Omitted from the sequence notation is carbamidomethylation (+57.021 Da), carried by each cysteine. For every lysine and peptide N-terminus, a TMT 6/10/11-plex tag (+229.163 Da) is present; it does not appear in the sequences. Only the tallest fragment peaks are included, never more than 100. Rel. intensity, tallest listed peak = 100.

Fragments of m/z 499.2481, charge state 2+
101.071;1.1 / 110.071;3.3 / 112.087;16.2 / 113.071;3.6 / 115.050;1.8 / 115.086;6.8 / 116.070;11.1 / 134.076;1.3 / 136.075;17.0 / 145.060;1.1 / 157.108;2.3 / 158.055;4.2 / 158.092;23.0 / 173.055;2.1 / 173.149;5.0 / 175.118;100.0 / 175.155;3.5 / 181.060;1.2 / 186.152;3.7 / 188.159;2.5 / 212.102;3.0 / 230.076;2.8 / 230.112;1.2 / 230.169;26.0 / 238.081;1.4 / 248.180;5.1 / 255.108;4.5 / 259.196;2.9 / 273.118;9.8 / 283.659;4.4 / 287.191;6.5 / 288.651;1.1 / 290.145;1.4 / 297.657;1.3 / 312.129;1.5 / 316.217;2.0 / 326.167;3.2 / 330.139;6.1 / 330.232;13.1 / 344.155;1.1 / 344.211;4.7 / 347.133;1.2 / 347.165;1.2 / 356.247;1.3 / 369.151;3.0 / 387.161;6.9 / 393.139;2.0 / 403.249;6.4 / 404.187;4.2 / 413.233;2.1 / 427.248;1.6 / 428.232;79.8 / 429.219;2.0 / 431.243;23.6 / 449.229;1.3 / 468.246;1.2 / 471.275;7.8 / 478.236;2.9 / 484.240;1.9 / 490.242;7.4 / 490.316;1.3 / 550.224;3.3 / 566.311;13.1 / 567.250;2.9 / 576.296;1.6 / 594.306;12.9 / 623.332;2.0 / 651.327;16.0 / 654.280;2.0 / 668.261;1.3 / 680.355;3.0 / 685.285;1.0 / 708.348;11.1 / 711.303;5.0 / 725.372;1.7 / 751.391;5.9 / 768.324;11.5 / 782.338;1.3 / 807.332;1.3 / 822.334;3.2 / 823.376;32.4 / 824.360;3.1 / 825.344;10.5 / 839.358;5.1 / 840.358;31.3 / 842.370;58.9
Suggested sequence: GGSYGGDR
Reliability: very high
Close rivals: none close
Mods: only the fixed ones | Calculated monoisotopic mass: 996.4828 Da | Precursor mass error: -1.1 ppm | Explained intensity: 54% | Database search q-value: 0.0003 | Protein match: Uncharacterized protein (NEMVEDRAFT_v1g237806, A7RF99)
Fragment annotation:
mz,ion
175.118,y1
290.145,y2
347.165,y3
404.187,y4
567.250,y5
654.280,y6
711.303,y7
287.191,b1
344.211,b2
431.243,b3
594.306,b4
651.327,b5
708.348,b6
823.376,b7
157.108,y1-H2O
158.092,y1-NH3
273.118,y2-NH3
330.139,y3-NH3
387.161,y4-NH3
550.224,y5-NH3
413.233,b3-H2O
576.296,b4-H2O
259.196,a1
316.217,a2
403.249,a3
566.311,a4
623.332,a5
680.355,a6
490.242,precursor-H2O++
115.050,int(GG)
145.060,int(GS)
173.055,int(GD)
230.076,int(GGD)
393.139,int(YGGD)
112.087,imm. R-NH3
136.075,imm. Y
230.169,tag ion

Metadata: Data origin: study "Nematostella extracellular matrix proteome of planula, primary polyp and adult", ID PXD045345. The sample material stems from Nematostella vectensis. Digestion protease: trypsin. Acquired on Q Exactive.